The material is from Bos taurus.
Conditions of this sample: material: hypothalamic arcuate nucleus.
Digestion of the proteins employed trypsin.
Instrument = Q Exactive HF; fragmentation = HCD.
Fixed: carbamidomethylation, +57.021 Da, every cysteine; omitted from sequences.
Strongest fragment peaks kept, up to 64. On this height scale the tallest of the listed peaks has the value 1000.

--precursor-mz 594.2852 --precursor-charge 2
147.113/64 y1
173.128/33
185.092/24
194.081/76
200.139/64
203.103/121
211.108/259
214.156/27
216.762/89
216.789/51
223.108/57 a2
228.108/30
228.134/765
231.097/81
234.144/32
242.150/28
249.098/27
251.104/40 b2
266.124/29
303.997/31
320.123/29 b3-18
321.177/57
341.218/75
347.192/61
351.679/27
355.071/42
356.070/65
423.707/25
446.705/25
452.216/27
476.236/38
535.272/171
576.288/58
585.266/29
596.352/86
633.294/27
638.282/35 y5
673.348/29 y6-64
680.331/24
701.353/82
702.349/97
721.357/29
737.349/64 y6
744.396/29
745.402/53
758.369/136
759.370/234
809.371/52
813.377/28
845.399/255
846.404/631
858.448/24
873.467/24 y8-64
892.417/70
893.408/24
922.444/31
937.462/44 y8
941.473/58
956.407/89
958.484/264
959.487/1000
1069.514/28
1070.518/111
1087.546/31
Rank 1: YSSIVM(ox)QDTK
Confidence in the match: highly likely, 90%
Chemical formula: C50H82N12O19S
Theoretical neutral mass: 1186.5540 Da
Precursor error: +1.6 ppm
Bond coverage: 4 of 9
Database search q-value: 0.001
Protein: Armadillo like helical domain containing 3 (ARMH3, F1MSE5)
Position in protein: 448-457
Protein's organism: Bos taurus
Neutral mass: 1186.556 Da
Order not fixed by the main ion series: Y1-S2, S3-I4, M6-T9
Probable second peptide in the scan: TEM(ox)EDLMSSK (2+, m/z 593.75): 231.097 b2, 234.144 y2, 321.177 y3, 452.216 y4, 680.331 y6, 809.371 y7, 956.407 y8